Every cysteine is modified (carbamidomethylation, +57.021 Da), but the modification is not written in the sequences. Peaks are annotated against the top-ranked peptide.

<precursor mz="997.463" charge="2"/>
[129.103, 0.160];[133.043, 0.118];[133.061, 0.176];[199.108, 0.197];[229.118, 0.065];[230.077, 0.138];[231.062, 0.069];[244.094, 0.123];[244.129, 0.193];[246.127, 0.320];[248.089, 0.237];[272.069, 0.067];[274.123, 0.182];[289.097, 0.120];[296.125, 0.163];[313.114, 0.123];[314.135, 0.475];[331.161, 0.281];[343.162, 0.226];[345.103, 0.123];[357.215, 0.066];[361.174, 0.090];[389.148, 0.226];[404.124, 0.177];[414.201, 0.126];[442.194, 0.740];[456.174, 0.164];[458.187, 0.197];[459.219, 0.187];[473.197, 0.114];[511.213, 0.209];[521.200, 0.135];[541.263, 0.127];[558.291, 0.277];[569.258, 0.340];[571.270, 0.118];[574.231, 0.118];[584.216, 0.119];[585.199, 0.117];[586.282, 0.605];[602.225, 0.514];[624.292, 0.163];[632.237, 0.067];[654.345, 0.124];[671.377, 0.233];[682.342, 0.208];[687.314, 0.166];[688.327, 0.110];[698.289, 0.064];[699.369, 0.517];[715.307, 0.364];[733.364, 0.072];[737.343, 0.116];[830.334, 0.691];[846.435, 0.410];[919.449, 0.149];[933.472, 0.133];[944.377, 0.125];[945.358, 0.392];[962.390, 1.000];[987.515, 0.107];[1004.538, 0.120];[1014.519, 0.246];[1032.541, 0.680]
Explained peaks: 133.06 y1 +N, 248.09 y2 +D, 361.17 y3 +I, 521.20 y4 +C, 962.39 y8, 244.13 b2 +KD, 473.20 b4 +DN, 586.28 b5 +I, 699.37 b6 +I, 846.44 b7 +F, 933.47 b8 +S, 1032.54 b9 +V, 230.08 y2-H2O, 231.06 y2-NH3, 343.16 y3-H2O, 632.24 y5-NH3, 944.38 y8-H2O, 945.36 y8-NH3, 456.17 b4-NH3, 569.26 b5-NH3, 682.34 b6-NH3, 1014.52 b9-H2O, 331.16 a3, 558.29 a5, 671.38 a6, 1004.54 a9, 199.11 internal-PT, 229.12 internal-ID, 244.09 internal-DQ, 246.13 internal-CI-CO, 274.12 internal-CI, 289.10 internal-QC, 296.13 internal-PTD-H2O, 314.14 internal-PTD, 345.10 internal-DDN, 389.15 internal-CID, 404.12 internal-DQC, 442.19 internal-PTDQ, 458.19 internal-DDNI, 602.23 internal-PTDQC, 715.31 internal-PTDQCI, 133.04 immonium C(cam)
Putative peptide: KDDNIIFSVPTDQCIDN
Confidence: secure
Competing matches: none found
PTMs: only the fixed ones
Calculated monoisotopic mass: 1992.9099 Da
Explained intensity: 77%
Bond coverage: 11 of 16
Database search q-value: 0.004
From protein: Neutrophil gelatinase-associated lipocalin (Lcn2, P11672)
Residues: 184-200
Organism: Mus musculus
Measured neutral mass: 1992.911 Da
Cleavage: one end was not made by the enzyme

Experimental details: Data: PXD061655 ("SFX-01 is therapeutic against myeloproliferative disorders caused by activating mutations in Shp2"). Organism of origin: Mus musculus. Digest: trypsin. Analysis was carried out on Q Exactive.